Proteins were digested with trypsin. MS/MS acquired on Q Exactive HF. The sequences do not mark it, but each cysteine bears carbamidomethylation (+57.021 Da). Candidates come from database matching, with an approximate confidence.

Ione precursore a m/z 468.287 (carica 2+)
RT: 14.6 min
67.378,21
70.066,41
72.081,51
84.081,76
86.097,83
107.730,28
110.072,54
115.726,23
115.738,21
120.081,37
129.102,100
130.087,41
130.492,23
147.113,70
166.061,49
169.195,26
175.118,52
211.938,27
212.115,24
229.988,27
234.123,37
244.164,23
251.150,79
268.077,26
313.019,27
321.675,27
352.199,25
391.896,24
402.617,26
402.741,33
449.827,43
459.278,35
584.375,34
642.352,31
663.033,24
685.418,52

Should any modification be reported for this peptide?
None to report.

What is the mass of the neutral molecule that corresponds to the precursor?
934.559 Da, the result of (m/z minus 1.00728) times 2.

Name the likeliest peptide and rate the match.
LHTPVAAVK 0.95

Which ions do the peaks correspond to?
  70.066 imm P
  72.081 imm V
  84.081 imm K-NH3
  86.097 imm L/I
  110.072 imm H
  129.102 y1-H2O
  130.087 y1-NH3
  147.113 y1
  244.164 y5 2+
  251.150 b2
  352.199 b3
  402.741 y8-H2O 2+
  459.278 p-H2O 2+
  584.375 y6
  685.418 y7

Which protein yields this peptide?
Eukaryotic translation initiation factor 5B (ASPBRDRAFT_193814, A0A1L9UTS9), residues 959 to 967.

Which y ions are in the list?
y1, y5, y6 and y7.

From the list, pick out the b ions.
b2 and b3.